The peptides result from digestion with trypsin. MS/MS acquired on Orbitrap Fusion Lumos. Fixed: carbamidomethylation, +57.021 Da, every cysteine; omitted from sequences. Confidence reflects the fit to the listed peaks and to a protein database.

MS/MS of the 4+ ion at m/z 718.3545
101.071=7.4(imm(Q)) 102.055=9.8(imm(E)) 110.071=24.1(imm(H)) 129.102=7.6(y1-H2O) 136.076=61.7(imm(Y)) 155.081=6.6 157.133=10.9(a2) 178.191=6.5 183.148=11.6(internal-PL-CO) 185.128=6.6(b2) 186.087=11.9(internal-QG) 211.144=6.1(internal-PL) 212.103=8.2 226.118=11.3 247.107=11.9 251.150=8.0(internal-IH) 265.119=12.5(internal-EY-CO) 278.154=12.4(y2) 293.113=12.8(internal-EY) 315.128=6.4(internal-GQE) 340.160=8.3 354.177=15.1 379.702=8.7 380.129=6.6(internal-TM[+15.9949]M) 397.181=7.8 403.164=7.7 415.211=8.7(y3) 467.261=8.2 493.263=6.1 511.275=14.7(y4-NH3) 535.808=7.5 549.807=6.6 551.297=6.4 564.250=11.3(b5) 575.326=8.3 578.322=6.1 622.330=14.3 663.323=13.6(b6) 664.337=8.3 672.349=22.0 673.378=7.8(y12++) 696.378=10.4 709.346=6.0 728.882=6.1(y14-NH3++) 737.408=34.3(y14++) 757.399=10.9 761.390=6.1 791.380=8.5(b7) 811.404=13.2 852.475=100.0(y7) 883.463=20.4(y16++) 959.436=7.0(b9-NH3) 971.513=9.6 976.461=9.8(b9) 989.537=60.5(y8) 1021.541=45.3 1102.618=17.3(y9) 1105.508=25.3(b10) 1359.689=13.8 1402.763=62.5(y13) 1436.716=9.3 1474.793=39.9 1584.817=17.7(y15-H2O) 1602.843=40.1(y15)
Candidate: LATM[+15.9949]MVQGQEYEAGGSVIHPLNLHMK
Reliability: 55%
Not ruled out: LATMM[+15.9949]VQGQEYEAGGSVIHPLNLHMK (prob. 45%)
Too few site-determining ions to place the modification firmly.
Measured neutral mass: 2869.389 Da